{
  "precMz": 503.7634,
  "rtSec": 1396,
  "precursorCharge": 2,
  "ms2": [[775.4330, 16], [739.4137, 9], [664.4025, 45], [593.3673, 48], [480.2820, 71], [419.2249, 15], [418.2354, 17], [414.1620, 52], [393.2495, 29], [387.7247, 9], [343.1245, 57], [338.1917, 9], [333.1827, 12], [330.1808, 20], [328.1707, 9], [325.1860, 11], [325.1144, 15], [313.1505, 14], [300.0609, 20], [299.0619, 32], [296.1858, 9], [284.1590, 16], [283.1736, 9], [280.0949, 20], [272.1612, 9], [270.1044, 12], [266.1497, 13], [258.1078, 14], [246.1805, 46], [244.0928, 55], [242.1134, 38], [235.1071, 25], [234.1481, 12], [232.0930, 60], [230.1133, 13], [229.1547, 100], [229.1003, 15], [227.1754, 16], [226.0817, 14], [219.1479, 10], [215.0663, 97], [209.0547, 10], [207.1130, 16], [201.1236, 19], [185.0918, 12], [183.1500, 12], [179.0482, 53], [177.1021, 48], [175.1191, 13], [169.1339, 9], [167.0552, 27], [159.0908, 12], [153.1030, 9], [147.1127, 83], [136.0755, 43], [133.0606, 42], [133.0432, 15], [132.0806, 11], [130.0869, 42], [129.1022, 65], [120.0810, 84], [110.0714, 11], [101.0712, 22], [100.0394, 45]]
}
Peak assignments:
229.1547	y2-NH3
215.0663	b2
120.0810	F immonium
147.1127	y1
480.2820	y4
129.1022	y1-H2O
343.1245	b3
244.0928	internal-DQ
414.1620	b4
593.3673	y5
246.1805	y2
664.4025	y6
100.0394	b1
130.0869	y1-NH3
393.2495	y3
235.1071	internal-SF
101.0712	Q immonium
201.1236	internal-LS
207.1130	internal-SF-CO
775.4330	y7-NH3
325.1144	b3-H2O
387.7247	y7-H2O²⁺
272.1612	internal-ALS
Call: [Acetyl]-GDQALSFVK
ID confidence: 99%
Elemental formula: C45H71N11O15
Theoretical neutral mass: 1005.5131 Da
Precursor error: -0.9 ppm
Cleavages seen: 8 of 8
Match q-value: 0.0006
Stretches of unproven order: none

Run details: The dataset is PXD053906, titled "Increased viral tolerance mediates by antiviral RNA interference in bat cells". The sample was sourced from Pteropus alecto. Recorded for this sample: strain: PaKi (bat kidney cell line); material: cell lysate immunoprecipitate; treatment: Sindbis virus (SINV-GFP) infection; dose: MOI 0.5; time: 24 h post infection; extract: J2 anti-dsRNA antibody pull-down. Peptides were generated by digestion with trypsin. MS/MS on Q Exactive HF, fragmentation by HCD.